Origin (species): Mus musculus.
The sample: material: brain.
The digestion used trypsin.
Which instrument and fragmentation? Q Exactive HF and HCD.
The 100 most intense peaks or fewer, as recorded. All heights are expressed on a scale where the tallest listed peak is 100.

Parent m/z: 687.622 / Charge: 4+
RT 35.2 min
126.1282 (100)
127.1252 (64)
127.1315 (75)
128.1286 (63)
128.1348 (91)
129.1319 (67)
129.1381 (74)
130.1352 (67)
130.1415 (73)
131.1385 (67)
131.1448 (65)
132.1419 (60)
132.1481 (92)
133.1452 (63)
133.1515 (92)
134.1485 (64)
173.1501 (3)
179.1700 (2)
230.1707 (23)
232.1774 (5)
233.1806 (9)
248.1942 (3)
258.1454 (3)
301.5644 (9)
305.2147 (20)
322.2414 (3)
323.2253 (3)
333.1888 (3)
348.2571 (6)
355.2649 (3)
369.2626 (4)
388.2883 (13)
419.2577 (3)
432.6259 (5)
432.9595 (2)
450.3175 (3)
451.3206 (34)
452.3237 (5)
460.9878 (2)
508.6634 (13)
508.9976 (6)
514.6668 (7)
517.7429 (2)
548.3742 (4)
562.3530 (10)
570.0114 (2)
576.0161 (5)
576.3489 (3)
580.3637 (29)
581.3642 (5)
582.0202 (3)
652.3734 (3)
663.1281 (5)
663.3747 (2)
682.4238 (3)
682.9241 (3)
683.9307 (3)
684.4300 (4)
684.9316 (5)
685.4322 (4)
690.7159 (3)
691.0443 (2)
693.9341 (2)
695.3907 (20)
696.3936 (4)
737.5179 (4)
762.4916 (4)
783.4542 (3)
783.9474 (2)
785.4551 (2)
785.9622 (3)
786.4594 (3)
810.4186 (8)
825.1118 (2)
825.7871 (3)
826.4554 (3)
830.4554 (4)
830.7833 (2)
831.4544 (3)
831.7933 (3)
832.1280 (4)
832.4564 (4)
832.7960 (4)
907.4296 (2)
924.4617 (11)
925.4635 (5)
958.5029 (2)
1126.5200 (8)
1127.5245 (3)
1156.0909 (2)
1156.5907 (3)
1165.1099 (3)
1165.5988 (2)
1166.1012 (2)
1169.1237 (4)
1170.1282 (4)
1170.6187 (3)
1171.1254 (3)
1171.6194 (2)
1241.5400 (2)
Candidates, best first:
1. [TMTpro]-K[TMTpro]K[TMTpro]GS[Phospho]LDSDNDDEK[TMTpro] 98%
PTMs: a TMTpro tag on the N-terminus, a TMTpro tag on K1, a TMTpro tag on K2, phosphorylation on S4 and a TMTpro tag on K13
Calculated mass: 2746.4532 Da
Share of listed intensity explained: 84%
Bond coverage: 8 of 12
Protein match: Anion exchange protein (Slc4a4, E9Q8N8)
Residues whose order the peaks leave open: K2-L5, S7-D8
Annotation: 126.1282 [reporter]; 127.1252 [reporter]; 127.1315 [reporter]; 128.1286 [reporter]; 128.1348 [reporter]; 129.1319 [reporter]; 129.1381 [reporter]; 130.1352 [reporter]; 130.1415 [reporter]; 131.1385 [reporter]; 131.1448 [reporter]; 132.1419 [reporter]; 132.1481 [reporter]; 133.1452 [reporter]; 133.1515 [reporter]; 134.1485 [reporter]; 305.2147 [cleaved tag]; 369.2626 [b1²⁺]; 451.3206 [y1]; 452.3237 [y1 13C]; 562.3530 [y2-H2O]; 580.3637 [y2]; 581.3642 [y2 13C]; 663.1281 [prec-H3PO4⁴⁺]; 663.3747 [prec-H3PO4⁴⁺ 13C]; 695.3907 [y3]; 696.3936 [y3 13C]; 737.5179 [b1]; 762.4916 [b6-H3PO4²⁺]; 810.4186 [y4]; 907.4296 [y5-NH3]; 924.4617 [y5]; 925.4635 [y5 13C]; 1126.5200 [y7]; 1127.5245 [y7 13C]; 1241.5400 [y8]